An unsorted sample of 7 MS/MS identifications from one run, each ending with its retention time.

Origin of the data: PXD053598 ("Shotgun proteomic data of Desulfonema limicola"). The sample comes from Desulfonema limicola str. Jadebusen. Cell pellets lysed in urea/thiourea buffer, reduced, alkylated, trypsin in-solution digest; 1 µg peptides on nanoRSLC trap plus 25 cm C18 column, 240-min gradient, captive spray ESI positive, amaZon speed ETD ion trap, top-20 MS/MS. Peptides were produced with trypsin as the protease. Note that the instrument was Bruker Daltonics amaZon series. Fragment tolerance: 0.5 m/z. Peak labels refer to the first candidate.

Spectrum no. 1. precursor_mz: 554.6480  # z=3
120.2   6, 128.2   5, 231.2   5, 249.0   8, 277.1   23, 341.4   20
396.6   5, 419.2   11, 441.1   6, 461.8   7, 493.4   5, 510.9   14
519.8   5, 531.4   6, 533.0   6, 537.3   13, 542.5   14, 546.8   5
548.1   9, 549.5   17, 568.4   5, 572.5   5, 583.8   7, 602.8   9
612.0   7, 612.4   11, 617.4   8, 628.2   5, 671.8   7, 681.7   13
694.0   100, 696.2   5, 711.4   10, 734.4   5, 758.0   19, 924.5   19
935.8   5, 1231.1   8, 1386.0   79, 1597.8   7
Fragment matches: a2 = 249.0, b2 = 277.1, y6^2+ = 341.4, y8^2+ = 419.2, y11^2+ = 548.1, b4 = 568.4, y12-H2O^2+ = 602.8, y12^2+ = 612.0, y6 = 681.7, y14^2+ = 758.0, y9 = 924.5, y13 = 1386.0
Ranking:
1. FEYQAVSGVPIKPVK (99%)
tR = 97.2 min

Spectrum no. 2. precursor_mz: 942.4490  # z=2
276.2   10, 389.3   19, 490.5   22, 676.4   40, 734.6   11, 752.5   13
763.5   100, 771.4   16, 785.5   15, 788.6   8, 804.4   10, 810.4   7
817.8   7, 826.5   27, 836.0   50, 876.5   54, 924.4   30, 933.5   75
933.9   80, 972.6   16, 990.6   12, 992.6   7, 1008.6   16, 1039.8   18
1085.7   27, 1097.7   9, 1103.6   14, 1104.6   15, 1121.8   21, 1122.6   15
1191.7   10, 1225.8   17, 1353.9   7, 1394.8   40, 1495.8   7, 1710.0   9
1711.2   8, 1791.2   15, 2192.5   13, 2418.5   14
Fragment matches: y2 = 276.2, y3 = 389.3, y4 = 490.5, y6 = 676.4, y13^2+ = 734.6, y7 = 763.5, b7-NH3 = 771.4, b7 = 788.6, y15-H2O^2+ = 826.5, y8 = 876.5, precursor-H2O^2+ = 933.9, b9-H2O = 990.6, b9 = 1008.6, y9 = 1039.8, b10-H2O = 1103.6, b10-NH3 = 1104.6, b10 = 1121.8, b11-NH3 = 1191.7, y11 = 1225.8, y12 = 1353.9, b13 = 1394.8, b14 = 1495.8, b16 = 1710.0
Ranking:
1. TLTTNQEGYISGETLTR (99%)
tR = 88.0 min

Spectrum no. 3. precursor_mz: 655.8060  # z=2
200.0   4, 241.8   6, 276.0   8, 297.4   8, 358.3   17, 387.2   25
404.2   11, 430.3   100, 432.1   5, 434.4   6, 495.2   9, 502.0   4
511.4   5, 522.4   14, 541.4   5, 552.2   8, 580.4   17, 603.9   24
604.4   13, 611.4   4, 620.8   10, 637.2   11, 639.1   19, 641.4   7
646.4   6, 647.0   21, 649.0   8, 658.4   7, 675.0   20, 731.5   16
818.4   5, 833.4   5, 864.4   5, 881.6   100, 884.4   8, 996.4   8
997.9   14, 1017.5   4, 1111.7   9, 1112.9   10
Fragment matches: b3-H2O = 297.4, b4 = 430.3, y5 = 580.4, y11-H2O^2+ = 611.4, precursor-H2O^2+ = 647.0, b7 = 731.5, b8 = 818.4, y8 = 881.6, b10 = 1017.5, y10 = 1111.7
Ranking:
1. AKDDPGFSAQFK (99%)
tR = 54.6 min

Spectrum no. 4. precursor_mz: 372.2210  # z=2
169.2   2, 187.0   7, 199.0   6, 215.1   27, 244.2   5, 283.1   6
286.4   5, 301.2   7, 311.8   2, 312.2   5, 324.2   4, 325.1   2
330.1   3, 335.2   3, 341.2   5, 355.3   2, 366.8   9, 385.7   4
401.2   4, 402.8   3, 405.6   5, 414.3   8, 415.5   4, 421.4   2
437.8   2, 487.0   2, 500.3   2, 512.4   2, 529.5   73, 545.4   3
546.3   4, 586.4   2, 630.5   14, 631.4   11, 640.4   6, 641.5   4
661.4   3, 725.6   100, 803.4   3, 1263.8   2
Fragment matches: b2 = 215.1, y2 = 244.2, y3-H2O = 283.1, y3 = 301.2, b3-H2O = 312.2, b3 = 330.1, y4 = 414.3, b5 = 500.3, y5 = 529.5, y6 = 630.5
Ranking:
1. ITDIGPK (99%)
tR = 30.4 min

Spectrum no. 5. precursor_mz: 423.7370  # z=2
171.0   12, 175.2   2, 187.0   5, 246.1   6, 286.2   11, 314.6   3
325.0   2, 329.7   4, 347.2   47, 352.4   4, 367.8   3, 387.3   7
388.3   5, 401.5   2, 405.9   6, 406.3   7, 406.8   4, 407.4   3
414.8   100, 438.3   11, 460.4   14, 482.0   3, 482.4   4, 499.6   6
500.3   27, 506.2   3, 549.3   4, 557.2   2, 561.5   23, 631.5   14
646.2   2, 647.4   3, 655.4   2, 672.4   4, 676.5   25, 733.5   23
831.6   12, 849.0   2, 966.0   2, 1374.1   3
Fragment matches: b2 = 171.0, y1 = 175.2, y2 = 246.1, b3 = 286.2, y3 = 347.2, b4 = 387.3, precursor-H2O^2+ = 414.8, y4 = 460.4, b5-H2O = 482.4, b5 = 500.3, y5 = 561.5, b7-NH3 = 655.4, b7 = 672.4, y6 = 676.5, y7 = 733.5
Ranking:
1. IGDTITAR (99%)
tR = 34.5 min

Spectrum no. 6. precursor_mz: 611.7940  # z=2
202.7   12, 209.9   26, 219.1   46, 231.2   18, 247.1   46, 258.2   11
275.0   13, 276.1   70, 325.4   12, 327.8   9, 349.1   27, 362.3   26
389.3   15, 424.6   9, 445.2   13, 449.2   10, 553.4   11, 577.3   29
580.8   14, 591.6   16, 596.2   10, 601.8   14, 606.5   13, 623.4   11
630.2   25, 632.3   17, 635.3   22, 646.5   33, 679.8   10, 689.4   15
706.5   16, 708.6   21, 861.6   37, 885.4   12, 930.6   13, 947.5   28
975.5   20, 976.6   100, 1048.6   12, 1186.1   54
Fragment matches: a2 = 219.1, b2 = 247.1, y2-H2O = 258.2, y2 = 276.1, b3 = 362.3, y3 = 389.3, b4 = 449.2, b5 = 577.3, y5 = 646.5, b6-NH3 = 689.4, b6 = 706.5, y7 = 861.6, b8-NH3 = 930.6, b8 = 947.5, y8 = 976.6, b9 = 1048.6
Ranking:
1. FVDSQEQLTR (99%)
tR = 51.8 min

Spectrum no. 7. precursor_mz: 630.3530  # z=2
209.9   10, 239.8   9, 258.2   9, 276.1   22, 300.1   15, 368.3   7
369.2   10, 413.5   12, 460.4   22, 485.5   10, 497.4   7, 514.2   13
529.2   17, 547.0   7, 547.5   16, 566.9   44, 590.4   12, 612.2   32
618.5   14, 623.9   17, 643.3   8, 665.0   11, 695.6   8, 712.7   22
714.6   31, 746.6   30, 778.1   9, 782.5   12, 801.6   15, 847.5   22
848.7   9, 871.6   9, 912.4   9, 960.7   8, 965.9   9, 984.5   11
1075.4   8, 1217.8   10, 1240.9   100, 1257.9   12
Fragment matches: y2-H2O = 258.2, y2 = 276.1, b3 = 300.1, b4 = 413.5, y4 = 460.4, b5-NH3 = 497.4, b5 = 514.2, y5 = 547.5, y6 = 618.5, y7 = 746.6, b8-H2O = 782.5, y8 = 847.5, y8 isotope = 848.7, b9 = 871.6, y9 = 960.7, b10 = 984.5, y10 = 1075.4
Ranking:
1. ALDLTQASAIEK (99%)
tR = 86.4 min